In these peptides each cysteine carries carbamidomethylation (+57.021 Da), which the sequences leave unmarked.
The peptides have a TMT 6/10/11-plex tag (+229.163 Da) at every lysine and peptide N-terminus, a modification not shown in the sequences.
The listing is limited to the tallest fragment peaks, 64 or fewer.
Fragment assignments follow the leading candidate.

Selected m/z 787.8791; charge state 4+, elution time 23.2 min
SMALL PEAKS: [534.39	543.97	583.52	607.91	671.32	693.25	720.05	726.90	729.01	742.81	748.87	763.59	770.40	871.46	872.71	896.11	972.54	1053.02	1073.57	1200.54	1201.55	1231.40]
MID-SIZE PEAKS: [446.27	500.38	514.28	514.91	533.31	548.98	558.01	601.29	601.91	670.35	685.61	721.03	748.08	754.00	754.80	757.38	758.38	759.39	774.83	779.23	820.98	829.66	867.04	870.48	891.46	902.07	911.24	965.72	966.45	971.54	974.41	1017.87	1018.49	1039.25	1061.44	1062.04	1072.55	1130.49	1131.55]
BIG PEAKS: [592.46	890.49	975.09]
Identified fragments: y4 446.27, y5 +S 533.31, y6 +H 670.35, y7 +S 757.38, y8 +I 870.48, y9 +T 971.54, y10 +T 1072.55, y11 +Q 1200.54, y18²⁺ 974.41, y20²⁺ +SS 1061.44, b7²⁺ 514.28, b8²⁺ +S 558.01, b11²⁺ +SPA 685.61, b12²⁺ +S 729.01, b14²⁺ +SN 829.66, b15²⁺ +Y 911.24, b16²⁺ +Q 975.09, b17²⁺ +Q 1039.25, b9²⁺ or y11²⁺ 601.29, b6 or y16²⁺ 890.49, b15-H2O²⁺ or b23³⁺ 902.07, y5 13C 534.39, y6 13C 671.32, y7 13C 758.38, y8 13C 871.46, y9 13C 972.54, y10 13C 1073.57
Candidate sequences:
- LSQNSMHSSPASSNYQQTTISHSPSSR 99%
Modifications: only the fixed ones
Elemental formula: C126[13C]4H207N40[15N]O48S
Matched intensity: 54%
Backbone bonds with an ion: 15 of 26
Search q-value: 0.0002
Species: Homo sapiens
Order taken from the database: L1-H7, P10-A11, S13-N14, P24-R27

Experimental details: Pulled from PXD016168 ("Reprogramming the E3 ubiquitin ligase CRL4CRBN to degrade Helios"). Material from Homo sapiens was analysed. Digestion: trypsin. Instrument = Orbitrap Fusion Lumos; fragmentation = CID. Fragment masses are of low resolution, good to about 0.5 m/z.